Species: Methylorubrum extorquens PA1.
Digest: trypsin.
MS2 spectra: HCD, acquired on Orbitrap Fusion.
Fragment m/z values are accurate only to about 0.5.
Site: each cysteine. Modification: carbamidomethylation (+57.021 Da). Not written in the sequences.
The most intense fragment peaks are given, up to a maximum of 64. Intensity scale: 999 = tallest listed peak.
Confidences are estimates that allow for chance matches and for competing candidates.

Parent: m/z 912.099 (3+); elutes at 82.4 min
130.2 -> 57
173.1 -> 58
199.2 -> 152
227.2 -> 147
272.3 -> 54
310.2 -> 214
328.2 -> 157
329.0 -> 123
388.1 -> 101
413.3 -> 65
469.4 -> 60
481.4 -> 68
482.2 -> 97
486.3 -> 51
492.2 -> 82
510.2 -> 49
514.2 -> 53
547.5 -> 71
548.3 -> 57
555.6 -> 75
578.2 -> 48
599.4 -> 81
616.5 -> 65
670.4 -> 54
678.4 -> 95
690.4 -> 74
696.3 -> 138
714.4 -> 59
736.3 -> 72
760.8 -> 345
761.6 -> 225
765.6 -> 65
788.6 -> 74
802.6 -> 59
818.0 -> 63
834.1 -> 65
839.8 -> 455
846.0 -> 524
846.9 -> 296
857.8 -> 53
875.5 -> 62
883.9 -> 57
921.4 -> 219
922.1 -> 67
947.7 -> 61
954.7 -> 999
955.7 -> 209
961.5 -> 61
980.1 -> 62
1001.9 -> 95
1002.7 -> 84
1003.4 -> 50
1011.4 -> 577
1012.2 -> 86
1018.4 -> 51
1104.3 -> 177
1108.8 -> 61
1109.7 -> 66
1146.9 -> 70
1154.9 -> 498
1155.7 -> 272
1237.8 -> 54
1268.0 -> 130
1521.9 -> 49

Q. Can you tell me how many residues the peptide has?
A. Number of residues: 23.

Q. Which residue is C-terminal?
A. Lysine, symbol K.

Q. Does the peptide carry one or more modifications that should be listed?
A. None.

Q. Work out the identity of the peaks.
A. 310.2: y2 +YK, 482.2: y4 +AT, 961.5: y8, 481.4: y8^2, 1237.8: y10 +EF, 760.8: y12^2 +PW, 818.0: y13^2 +N, 954.7: y16^2 +SEG, 1011.4: y17^2 +L, 1104.3: y18^2 +W, 1154.9: y19^2 +T, 1268.0: y21^2 +PE, 714.4: b6, 130.2: y1-NH3, 690.4: y6-H2O, 1001.9: y17-H2O^2, 510.2: b5-H2O, 696.3: b6-H2O, 173.1: a2, 839.8: y21-H2O^3 or y21-NH3^3

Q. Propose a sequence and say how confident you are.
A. EAPETWLSEGNPWEFPRPEATYK, secure, 99%